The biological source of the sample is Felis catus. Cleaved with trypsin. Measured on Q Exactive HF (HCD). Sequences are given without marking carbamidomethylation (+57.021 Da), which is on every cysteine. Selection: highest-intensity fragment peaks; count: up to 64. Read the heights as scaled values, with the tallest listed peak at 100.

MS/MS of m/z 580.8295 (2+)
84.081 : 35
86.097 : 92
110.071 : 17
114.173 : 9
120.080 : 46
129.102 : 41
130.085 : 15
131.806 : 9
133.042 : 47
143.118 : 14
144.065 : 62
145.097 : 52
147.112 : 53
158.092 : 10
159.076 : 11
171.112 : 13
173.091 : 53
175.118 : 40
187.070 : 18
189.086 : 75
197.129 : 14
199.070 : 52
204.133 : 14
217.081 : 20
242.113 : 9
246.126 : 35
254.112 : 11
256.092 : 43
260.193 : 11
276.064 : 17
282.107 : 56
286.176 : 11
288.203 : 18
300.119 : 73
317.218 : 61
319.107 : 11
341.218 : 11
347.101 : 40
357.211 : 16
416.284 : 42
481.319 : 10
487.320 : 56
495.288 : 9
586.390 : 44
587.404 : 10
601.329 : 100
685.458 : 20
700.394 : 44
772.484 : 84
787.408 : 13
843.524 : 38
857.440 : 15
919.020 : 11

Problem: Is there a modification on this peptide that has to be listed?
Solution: None.

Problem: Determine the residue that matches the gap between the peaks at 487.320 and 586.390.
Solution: A gap of 99.070 fits valine (V), residue mass 99.068.

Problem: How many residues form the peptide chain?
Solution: 12 residues long.

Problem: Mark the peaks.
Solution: 84.081 -> Imm-K-NH3, 86.097 -> Imm-L/I, 129.102 -> y1-H2O, 130.085 -> y1-NH3, 143.118 -> int. VA-CO, 145.097 -> int. TA-CO, 147.112 -> y1, 159.076 -> int. AS, 171.112 -> int. VA, 173.091 -> int. TA, 189.086 -> a2, 199.070 -> b2-H2O, 217.081 -> b2, 260.193 -> y2, 286.176 -> int. SVV, 300.119 -> b3-H2O, 317.218 -> y3, 341.218 -> int. AVGL, 357.211 -> int. ASVV, 416.284 -> y4, 487.320 -> y5, 586.390 -> y6, 685.458 -> y7, 772.484 -> y8, 843.524 -> y9

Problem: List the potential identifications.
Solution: DTTASVVAVGLK
Confidence: near certain

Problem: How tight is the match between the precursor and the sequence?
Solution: By calculation the m/z is 580.8297, which means an error of -0.3 ppm.

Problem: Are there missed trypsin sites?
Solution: No, none.

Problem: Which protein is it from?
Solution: enoyl-CoA hydratase (HADHA, A0ABI7XMS2), residues 520 to 531.